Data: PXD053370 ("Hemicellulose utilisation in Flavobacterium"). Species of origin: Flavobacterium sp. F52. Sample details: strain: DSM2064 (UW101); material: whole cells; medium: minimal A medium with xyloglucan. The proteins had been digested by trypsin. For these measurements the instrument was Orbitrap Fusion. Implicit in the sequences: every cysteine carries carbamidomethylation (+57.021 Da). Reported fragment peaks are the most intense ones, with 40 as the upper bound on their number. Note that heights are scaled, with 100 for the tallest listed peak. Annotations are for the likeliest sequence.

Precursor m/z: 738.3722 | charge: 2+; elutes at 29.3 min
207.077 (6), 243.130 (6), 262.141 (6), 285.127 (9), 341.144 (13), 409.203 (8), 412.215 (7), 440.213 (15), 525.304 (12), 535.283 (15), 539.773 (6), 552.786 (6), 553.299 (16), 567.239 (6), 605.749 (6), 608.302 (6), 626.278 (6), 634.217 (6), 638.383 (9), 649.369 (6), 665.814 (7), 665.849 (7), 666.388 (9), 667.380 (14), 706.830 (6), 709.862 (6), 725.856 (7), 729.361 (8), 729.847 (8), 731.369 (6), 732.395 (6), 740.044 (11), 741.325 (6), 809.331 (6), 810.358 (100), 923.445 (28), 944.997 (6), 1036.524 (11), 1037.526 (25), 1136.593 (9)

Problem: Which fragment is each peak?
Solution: y2 +DK (262.14) | y6 (626.28) | y8 +PS (810.36) | y9 +L (923.45) | y10 +L (1036.52) | y14(2+) (709.86) | b4 (341.14) | b5 +V (440.21) | b6 +L (553.30) | b7 +L (666.39) | b6-H2O (535.28) | a6 (525.30) | a7 (638.38) | precursor-H2O(2+) (729.36) | precursor-NH3(2+) (729.85)

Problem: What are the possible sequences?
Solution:
- GPGEVLLPSYGSGDK [high]

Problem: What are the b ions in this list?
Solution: b4, b5, b6 and b7.

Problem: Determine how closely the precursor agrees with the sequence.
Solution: Against the calculated m/z of 738.3725, the error is -0.4 ppm.